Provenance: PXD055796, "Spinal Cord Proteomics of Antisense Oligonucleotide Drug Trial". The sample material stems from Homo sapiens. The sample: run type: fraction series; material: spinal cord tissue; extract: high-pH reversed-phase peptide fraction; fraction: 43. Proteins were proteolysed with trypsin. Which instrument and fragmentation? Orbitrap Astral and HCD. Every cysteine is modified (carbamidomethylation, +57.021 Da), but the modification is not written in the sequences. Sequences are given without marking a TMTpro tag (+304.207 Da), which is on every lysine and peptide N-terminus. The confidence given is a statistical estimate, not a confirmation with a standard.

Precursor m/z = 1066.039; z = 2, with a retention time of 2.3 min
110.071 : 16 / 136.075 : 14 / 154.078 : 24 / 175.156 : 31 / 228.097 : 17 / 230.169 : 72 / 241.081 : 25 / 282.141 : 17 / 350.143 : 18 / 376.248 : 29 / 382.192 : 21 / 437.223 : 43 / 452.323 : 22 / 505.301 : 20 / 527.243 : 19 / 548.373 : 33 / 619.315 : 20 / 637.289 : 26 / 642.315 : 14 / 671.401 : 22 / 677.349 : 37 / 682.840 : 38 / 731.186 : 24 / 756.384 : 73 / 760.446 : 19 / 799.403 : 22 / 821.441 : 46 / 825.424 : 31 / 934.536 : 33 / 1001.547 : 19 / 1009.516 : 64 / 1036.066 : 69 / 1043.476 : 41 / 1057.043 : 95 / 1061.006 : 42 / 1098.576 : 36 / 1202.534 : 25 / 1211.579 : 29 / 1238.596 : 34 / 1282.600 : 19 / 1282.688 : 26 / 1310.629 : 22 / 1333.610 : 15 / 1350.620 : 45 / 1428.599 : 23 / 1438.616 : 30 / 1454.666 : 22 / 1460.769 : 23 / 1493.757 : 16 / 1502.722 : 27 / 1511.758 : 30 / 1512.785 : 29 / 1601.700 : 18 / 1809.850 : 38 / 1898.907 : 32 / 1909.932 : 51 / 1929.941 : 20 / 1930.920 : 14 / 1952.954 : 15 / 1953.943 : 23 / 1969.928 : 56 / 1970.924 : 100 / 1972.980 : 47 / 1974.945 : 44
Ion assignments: no assignments
Sequence: unassigned